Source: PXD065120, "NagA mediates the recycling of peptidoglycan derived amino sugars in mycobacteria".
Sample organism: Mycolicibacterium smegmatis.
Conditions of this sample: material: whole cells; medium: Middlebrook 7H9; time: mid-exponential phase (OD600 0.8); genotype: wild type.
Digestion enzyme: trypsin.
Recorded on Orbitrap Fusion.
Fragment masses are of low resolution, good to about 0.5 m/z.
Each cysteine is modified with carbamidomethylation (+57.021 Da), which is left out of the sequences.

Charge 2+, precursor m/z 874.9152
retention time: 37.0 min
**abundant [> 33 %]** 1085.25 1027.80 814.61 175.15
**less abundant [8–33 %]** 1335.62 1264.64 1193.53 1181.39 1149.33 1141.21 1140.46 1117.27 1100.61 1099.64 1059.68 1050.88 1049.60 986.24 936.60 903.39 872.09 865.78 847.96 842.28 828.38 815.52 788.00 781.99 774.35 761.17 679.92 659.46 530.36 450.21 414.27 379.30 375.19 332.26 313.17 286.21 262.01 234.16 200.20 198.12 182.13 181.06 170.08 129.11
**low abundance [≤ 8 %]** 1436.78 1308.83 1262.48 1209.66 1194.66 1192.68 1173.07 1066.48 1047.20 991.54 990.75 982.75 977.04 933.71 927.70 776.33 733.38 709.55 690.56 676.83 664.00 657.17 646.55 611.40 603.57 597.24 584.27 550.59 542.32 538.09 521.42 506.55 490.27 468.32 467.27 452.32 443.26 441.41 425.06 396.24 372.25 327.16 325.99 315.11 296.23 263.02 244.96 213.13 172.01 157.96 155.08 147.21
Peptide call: QAITAAGSGCAASIDAER
ID confidence: near certain
Other candidates: nothing close
Calculated mass: 1747.8159 Da; Precursor mass error: -0.0 ppm; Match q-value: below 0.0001; Protein's organism: Mycolicibacterium smegmatis; Order not fixed by the main ion series: Q1-A2, G7-S8, G9-I14, A16-E17
Fragment matches: 175.15 is y1, 200.20 is b2, 286.21 is y2-H2O, 296.23 is b3-NH3, 313.17 is b3, 375.19 is y3, 396.24 is b4-H2O, 414.27 is b4, 467.27 is b5-H2O, 468.32 is b5-NH3, 490.27 is y4, 659.46 is y14-H2O^2+, 865.78 is p-H2O^2+, 1049.60 is y10, 1193.53 is y12, 1194.66 is y12 iso1, 1264.64 is y13, 1335.62 is y14, 1436.78 is y15